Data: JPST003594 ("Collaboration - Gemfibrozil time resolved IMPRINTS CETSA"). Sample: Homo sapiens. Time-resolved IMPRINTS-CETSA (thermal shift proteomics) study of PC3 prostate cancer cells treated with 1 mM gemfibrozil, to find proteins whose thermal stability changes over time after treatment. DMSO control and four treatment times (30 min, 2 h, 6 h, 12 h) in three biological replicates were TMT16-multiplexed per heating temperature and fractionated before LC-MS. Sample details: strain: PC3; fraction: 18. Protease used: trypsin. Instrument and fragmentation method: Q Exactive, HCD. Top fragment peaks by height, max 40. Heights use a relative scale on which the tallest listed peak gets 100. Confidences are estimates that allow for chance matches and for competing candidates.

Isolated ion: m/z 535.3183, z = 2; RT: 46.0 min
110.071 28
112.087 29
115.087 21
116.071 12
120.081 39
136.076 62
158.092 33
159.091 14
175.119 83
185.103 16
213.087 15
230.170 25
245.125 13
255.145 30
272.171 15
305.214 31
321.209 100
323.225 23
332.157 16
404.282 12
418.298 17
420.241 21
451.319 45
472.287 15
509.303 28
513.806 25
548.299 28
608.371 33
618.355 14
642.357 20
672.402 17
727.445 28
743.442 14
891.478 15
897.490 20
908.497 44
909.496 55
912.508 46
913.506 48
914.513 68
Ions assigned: Imm-R-NH3 at 112.087; Imm-F at 120.081; y1-NH3 at 158.092; y1 at 175.119; y2-NH3 at 245.125; y5-H2O++ at 272.171; whole tag at 305.214; y3-NH3 at 332.157; b2 at 509.303; b3 at 608.371; y6 at 618.355
Possible identities: {"[TMTpro]-FGVLSSR": "high, 98%"}
PTMs: a TMTpro tag on the N-terminus; Formula: C42[13C]7H81N11[15N]2O13; Calculated monoisotopic mass: 1068.6252 Da; Source protein: DNA damage-binding protein 1 (DDB1, Q16531); Position in protein: 733-739; Protein's organism: Homo sapiens; Cleavage: one end was not made by the enzyme; Order not fixed by the main ion series: L4-S6